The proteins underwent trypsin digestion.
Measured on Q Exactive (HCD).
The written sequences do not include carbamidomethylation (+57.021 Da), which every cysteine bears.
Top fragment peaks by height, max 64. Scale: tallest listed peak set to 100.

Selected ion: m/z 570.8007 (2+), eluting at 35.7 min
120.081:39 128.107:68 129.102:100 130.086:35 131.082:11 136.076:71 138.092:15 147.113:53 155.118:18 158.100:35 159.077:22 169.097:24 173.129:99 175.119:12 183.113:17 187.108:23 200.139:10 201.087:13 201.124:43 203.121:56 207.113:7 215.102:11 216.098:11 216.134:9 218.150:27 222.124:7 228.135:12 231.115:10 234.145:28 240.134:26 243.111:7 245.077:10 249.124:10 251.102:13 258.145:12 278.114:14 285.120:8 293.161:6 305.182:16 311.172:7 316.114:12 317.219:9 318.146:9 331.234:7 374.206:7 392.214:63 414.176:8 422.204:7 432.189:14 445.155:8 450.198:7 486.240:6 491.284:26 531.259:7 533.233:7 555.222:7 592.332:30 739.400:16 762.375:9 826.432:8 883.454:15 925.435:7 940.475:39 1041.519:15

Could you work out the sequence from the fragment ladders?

The precursor m/z of 570.8007 at charge 2+ translates to a neutral mass of 1139.587 Da.

y ions: C-terminus first, starting mass water plus a proton (19.018):
y1 147.113: +128.095 = K
y2 234.145: +87.032 = S
y3 305.182: +71.037 = A
y4 392.214: +87.032 = S
y5 491.284: +99.070 = V
y6 592.332: +101.048 = T
y7 739.400: +147.068 = F
y8 826.432: +87.032 = S
y9 883.454: +57.022 = G
y10 940.475: +57.021 = G
y11 1041.519: +101.044 = T
MH+ exceeds the last y ion by 99.08, corresponding to V

Start at 1.007 (a proton) and follow the b series from the N-terminus:
b2 201.124: +200.117 = a gap consistent with L/I + S, or T + V
b3 258.145: +57.021 = G

It matches VTGGSFTVSASK, which is 1139.582 Da by calculation.

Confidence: firm
Peak annotations: y1 = 147.113, y2 = 234.145, y3 = 305.182, y4 = 392.214, y5 = 491.284, y6 = 592.332, y7 = 739.400, y8 = 826.432, y9 = 883.454, y10 = 940.475, y11 = 1041.519, b2 = 201.124, b3 = 258.145, y1-H2O = 129.102, y1-NH3 = 130.086, y2-H2O = 216.134, y4-H2O = 374.206, b2-H2O = 183.113, b3-H2O = 240.134, b6-H2O = 531.259, a2 = 173.129, internal-TG-CO = 131.082, internal-TG = 159.077, internal-VS-H2O = 169.097, internal-VS = 187.108, internal-TGG = 216.098, internal-FT-H2O = 231.115, internal-FT = 249.124, Imm-F = 120.081